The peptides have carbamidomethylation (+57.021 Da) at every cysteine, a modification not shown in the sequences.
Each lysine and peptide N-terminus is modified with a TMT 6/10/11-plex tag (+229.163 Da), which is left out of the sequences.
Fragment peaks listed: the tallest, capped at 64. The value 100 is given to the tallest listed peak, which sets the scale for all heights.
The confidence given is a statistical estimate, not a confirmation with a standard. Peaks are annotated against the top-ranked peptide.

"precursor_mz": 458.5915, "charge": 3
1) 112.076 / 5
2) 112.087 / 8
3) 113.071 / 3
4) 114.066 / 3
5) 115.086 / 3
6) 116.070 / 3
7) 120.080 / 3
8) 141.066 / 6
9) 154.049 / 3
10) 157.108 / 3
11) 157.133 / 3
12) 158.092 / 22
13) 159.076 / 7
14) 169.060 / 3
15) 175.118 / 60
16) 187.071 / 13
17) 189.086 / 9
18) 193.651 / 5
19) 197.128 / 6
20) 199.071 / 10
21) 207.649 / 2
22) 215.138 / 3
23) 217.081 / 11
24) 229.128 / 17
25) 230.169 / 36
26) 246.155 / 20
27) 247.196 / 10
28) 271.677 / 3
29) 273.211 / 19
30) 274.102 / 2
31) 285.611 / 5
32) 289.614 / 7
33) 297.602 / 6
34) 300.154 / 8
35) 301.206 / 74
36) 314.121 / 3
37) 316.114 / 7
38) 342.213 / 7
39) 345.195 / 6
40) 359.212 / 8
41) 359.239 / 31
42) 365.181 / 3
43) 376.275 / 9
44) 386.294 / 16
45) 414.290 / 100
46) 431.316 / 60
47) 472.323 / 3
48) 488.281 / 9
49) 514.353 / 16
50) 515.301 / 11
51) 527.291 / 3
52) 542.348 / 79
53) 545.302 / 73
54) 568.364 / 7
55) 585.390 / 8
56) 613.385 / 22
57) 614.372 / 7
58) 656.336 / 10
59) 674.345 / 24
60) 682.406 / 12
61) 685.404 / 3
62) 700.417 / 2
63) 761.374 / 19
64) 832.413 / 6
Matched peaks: 175.118 y1+ +R, 246.155 y2+ +A, 359.239 y3+ +L, 488.281 y4+ +E, 545.302 y5+ +G, 674.345 y6+ +E, 761.374 y7+ +S, 832.413 y8+ +A, 301.206 b1+ +A, 414.290 b2+ +L, 542.348 b3+ +Q, 613.385 b4+ +A, 700.417 b5+ +S, 157.108 y1-H2O+, 158.092 y1-NH3+, 229.128 y2-NH3+, 342.213 y3-NH3+, 527.291 y5-H2O+, 656.336 y6-H2O+, 682.406 b5-H2O+, 273.211 a1+, 386.294 a2+, 514.353 a3+, 585.390 a4+, 141.066 int. AS-H2O, 159.076 int. AS, 169.060 int. EG-H2O, 187.071 int. EG, 189.086 int. SE-CO, 199.071 int. SE-H2O, 217.081 int. SE, 274.102 int. SEG, 300.154 int. GEL, 316.114 int. EGE, 112.087 immonium R-NH3, 230.169 intact tag
Potential peptides:
- ALQASEGELAR (99%)
Mods: only the fixed ones
Elemental formula: C55[13C]4H101N16[15N]O20
Calculated mass: 1372.7513 Da
Error: +1.0 ppm
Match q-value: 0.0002
Taxon: Chlamydomonas reinhardtii
Precursor neutral mass: 1372.753 Da

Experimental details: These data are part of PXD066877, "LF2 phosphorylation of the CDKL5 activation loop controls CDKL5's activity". The sample was sourced from Chlamydomonas reinhardtii. Experimental condition: method: TMT 6-plex, Q Exactive Plus. Cleaved with trypsin. Fragmentation | HCD.